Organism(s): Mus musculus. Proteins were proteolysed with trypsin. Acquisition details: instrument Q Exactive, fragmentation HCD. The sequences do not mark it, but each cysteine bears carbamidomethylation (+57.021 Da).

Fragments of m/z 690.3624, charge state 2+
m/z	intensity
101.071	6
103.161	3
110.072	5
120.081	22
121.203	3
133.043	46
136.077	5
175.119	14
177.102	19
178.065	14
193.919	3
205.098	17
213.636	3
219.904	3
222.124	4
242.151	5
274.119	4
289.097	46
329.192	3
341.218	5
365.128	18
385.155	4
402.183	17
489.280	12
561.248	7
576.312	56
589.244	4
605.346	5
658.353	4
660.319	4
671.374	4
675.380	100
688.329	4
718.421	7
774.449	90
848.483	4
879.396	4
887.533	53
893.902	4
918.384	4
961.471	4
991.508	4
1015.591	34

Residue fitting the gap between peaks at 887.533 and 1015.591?
The residue matching the gap of 128.058 is glutamine (Q), residue mass 128.059.

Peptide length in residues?
Residue count: 12.

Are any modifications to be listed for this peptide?
No, nothing to report.

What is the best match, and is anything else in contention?
1) GFCQLVVSSNLR - 0.99

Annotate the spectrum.
  101.071 immonium Q
  120.081 immonium F
  133.043 immonium C(cam)
  175.119 y1
  177.102 a2
  205.098 b2
  242.151 int. QL
  289.097 int. CQ
  329.192 y6-H2O 2+
  341.218 int. QLV
  365.128 b3
  402.183 int. CQL
  489.280 y4
  576.312 y5
  589.244 b5-NH3
  658.353 y6-NH3
  675.380 y6
  774.449 y7
  887.533 y8
  1015.591 y9

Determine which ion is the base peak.
m/z 675.380 corresponds to y6, i.e. the last 6 residues (VSSNLR), charge 1+.

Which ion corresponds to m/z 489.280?
The peak at m/z 489.280 is assigned to y4, which represents the last 4 residues (SNLR), charge 1+.

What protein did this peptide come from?
Solute carrier family 12 member 7 (Slc12a7, Q9WVL3), residues 760 to 771.

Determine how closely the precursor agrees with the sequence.
From the calculated m/z, 690.3586, an error of +5.5 ppm follows.